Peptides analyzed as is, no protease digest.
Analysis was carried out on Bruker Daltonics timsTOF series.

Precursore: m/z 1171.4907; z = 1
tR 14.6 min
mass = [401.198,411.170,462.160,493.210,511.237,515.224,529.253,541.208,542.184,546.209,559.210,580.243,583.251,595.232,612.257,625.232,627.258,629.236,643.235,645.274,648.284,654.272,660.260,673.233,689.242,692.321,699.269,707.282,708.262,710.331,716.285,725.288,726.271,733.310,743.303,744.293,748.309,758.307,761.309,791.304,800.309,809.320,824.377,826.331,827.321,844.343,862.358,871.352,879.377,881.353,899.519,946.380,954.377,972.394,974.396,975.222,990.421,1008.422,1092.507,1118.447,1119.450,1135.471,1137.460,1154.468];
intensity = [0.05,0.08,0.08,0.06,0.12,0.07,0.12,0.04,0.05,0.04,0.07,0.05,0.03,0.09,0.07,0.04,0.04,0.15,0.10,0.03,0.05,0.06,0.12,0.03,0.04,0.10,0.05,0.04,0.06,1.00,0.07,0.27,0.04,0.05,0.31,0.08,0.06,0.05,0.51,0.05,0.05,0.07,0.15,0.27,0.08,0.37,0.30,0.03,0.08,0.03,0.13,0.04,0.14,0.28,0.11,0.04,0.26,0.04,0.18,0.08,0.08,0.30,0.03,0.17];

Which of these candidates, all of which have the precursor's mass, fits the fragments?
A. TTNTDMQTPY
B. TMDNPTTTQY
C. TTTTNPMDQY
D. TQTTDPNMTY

B
Ion matches (b and y): 1 for A, 8 for B, 2 for C and 2 for D.

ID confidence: near certain, 99%
Annotation: {"710.331": "y6", "824.377": "y7", "462.160": "b4", "559.210": "b5", "660.260": "b6", "761.309": "b7", "862.358": "b8", "990.421": "b9", "692.321": "y6-H2O", "541.208": "b5-H2O", "542.184": "b5-NH3", "643.235": "b6-NH3", "743.303": "b7-H2O", "744.293": "b7-NH3", "844.343": "b8-H2O", "972.394": "b9-H2O", "733.310": "a7", "1154.468": "precursor-NH3", "401.198": "internal PTTT", "529.253": "internal PTTTQ"}